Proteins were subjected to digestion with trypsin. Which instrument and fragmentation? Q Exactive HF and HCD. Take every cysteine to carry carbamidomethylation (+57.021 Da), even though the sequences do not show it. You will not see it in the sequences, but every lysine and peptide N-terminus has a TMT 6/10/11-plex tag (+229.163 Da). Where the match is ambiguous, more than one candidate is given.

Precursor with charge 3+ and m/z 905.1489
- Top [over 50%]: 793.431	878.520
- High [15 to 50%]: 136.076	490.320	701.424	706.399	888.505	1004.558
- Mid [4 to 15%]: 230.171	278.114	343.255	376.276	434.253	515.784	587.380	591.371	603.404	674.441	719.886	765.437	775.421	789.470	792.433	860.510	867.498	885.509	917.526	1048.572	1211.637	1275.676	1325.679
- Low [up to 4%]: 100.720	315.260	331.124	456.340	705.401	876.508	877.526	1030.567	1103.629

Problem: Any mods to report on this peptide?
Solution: Nope.

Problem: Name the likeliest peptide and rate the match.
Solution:
  LIMNPSYYNLGDVSQDAINK | 99%

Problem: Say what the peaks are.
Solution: y1 at 376.276, y2 at 490.320, y3 at 603.404, y4 at 674.441, y5 at 789.470, y6 at 917.526, y7 at 1004.558, y8 at 1103.629, y10 at 1275.676, b1 at 343.255, b2 at 456.340, b3 at 587.380, b4 at 701.424, b6 at 885.509, b7 at 1048.572, b8 at 1211.637, b9 at 1325.679, b6-H2O at 867.498, b7-H2O at 1030.567, a1 at 315.260, internal-YN at 278.114, internal-SQD at 331.124, immonium Y at 136.076, whole tag at 230.171

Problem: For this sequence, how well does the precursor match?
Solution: Since the calculated m/z is 905.1472, the error works out to +1.8 ppm.

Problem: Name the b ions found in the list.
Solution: b1, b2, b3, b4, b6, b7, b8 and b9.

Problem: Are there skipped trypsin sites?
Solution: Zero missed sites.